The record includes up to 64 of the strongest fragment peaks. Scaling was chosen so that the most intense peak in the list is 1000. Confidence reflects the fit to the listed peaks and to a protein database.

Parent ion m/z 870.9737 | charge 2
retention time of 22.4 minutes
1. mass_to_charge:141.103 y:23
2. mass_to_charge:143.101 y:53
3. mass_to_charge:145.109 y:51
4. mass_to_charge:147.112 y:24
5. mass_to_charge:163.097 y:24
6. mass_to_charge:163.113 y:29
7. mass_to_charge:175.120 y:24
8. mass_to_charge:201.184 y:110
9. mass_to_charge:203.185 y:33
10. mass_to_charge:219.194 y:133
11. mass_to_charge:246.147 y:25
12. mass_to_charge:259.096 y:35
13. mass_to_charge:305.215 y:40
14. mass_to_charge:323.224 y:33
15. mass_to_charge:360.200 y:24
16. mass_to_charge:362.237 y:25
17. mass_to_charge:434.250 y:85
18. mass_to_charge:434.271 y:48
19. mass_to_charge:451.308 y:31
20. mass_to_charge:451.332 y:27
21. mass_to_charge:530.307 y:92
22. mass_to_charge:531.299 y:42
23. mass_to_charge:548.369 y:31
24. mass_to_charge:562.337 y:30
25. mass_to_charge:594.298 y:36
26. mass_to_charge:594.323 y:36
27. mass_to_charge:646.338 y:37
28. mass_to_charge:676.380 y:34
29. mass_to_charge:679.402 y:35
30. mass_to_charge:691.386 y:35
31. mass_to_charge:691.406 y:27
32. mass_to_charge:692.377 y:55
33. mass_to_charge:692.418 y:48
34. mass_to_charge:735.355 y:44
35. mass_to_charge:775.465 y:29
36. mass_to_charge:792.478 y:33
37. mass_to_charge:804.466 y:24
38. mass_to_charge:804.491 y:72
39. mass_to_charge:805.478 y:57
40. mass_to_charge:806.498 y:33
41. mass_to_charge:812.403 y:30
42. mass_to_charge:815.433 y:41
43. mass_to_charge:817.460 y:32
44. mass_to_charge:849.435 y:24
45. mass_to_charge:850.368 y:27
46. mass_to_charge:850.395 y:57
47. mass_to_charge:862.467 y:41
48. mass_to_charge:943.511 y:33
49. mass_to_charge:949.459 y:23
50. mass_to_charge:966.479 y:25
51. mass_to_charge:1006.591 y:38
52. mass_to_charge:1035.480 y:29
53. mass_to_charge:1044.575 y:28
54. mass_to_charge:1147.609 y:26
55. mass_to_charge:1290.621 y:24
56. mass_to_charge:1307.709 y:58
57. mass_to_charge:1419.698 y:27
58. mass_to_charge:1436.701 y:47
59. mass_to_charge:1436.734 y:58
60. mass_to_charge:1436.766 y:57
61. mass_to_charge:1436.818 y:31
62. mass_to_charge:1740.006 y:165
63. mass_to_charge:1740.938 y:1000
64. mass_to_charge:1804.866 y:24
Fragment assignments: 679.402: y3 | 792.478: y4 | 1006.591: y6 | 1307.709: y8 | 434.250: b1 | 735.355: b3 | 850.395: b4 | 949.459: b5 | 1290.621: b8 | 775.465: y4-NH3 | 862.467: p-NH3++ | 1740.938: p
Potential peptides:
- (+304.21)-EWDDVLNNK(+304.21)	high, 90%
Mass error: +1.4 ppm
Explained intensity: 40%
Bond coverage: 6 of 8

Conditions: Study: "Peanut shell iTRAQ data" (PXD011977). Sample origin: Arachis hypogaea. The sample: run type: fraction series; material: shell; extract: high-pH reversed-phase peptide fraction; itraq channels: mixed treatment conditions. Proteolytic enzyme: trypsin. Spectra from TripleTOF 5600.